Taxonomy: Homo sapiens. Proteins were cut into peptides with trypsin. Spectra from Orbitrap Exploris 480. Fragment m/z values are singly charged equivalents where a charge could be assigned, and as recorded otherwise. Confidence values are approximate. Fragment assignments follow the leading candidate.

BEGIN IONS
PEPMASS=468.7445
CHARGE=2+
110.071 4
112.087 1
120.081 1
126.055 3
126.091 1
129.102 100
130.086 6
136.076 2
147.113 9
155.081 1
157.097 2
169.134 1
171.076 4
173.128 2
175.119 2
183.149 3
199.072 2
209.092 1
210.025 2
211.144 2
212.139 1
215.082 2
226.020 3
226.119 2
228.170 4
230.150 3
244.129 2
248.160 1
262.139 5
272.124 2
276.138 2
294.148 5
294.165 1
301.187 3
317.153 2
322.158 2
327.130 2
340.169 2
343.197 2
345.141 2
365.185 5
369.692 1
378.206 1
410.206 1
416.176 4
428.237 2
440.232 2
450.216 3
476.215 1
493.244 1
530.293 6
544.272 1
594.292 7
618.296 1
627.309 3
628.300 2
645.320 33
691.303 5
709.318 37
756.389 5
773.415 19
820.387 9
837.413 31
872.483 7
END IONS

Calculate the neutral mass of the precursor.
935.474 Da. Working: subtract the proton mass 1.00728 from the m/z, then multiply by 2.

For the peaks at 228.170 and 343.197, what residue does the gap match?
Measured gap 115.027 versus residue mass 115.027: a match to aspartate (D).

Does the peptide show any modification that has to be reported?
Yes. Reportable: oxidation on M7.

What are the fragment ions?
147.113	y1+
294.148	y2+
365.185	y3+
493.244	y4+
594.292	y5+
709.318	y6+
837.413	y7+
228.170	b2+
343.197	b3+
129.102	y1-H2O+
130.086	y1-NH3+
230.150	y2-CH4SO+
276.138	y2-H2O+
301.187	y3-CH4SO+
476.215	y4-NH3+
530.293	y5-CH4SO+
645.320	y6-CH4SO+
691.303	y6-H2O+
773.415	y7-CH4SO+
820.387	y7-NH3+
410.206	y7-H2O++
211.144	b2-NH3+
327.130	int(DTQ-H2O)
345.141	int(DTQ)
416.176	int(DTQA)

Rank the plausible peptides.
VKDTQAM[+15.9949]K (confidence 99%)